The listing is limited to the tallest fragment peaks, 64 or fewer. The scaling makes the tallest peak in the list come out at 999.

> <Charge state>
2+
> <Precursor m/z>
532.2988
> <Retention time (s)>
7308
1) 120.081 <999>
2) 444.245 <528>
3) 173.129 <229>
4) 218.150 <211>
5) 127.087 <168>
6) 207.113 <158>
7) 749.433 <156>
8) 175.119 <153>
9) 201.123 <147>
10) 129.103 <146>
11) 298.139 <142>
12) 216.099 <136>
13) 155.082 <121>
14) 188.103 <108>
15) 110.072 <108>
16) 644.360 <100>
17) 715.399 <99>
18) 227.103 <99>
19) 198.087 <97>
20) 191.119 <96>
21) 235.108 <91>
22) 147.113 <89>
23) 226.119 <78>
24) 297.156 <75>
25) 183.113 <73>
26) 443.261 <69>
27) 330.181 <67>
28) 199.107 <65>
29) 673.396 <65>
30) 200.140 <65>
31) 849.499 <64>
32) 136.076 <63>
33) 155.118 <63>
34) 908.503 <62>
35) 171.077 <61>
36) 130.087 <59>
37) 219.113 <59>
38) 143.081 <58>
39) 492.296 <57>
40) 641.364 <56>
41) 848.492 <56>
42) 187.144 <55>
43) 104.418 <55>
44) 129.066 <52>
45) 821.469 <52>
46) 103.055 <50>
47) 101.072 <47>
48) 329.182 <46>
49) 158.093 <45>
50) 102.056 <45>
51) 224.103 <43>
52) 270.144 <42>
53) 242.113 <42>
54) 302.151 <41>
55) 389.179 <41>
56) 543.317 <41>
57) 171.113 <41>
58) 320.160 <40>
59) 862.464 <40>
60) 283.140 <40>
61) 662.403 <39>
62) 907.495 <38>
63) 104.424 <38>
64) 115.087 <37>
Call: NTVSGIAFVR [0.95]
Modified residues: none | Elemental formula: C47H78N14O14 | Theoretical neutral mass: 1062.5822 Da | Precursor mass error: +0.8 ppm | Intensity explained: 33% | Bond coverage: 5 of 9 | From protein: ABC transporter, solute-binding protein (L490_1227, A0ABR4RB41) | Protein's organism: Bordetella bronchiseptica | Order taken from the database: N1-T2, G5-I6, A7-V9
Peak annotations: imm. F = 120.081 | y1-NH3 = 158.093 | y1 = 175.119 | a2 = 188.103 | b2-H2O = 198.087 | b2 = 216.099 | b3-H2O = 297.156 | b3-NH3 = 298.139 | internal-SGIA = 329.182 | y4 = 492.296 | y6 = 662.403 | y7 = 749.433 | y8 = 848.492
Looks chimeric with: LSFATVPEAK, 2+, precursor 531.79. Ions: y1 = 147.113 | b2 = 201.123 | y2 = 218.150 | y4 = 444.245 | y5 = 543.317 | y6 = 644.360 | y7 = 715.399 | y8 = 862.464

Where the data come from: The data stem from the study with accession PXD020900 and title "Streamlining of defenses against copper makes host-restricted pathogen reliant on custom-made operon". Organism(s): Bordetella bronchiseptica. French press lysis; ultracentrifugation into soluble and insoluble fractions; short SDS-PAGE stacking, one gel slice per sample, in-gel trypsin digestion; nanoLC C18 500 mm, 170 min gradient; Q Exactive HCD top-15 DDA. Conditions of this sample: material: cells; medium: Stainer-Scholte medium. The digest was prepared with trypsin. Analysis was carried out on Q Exactive.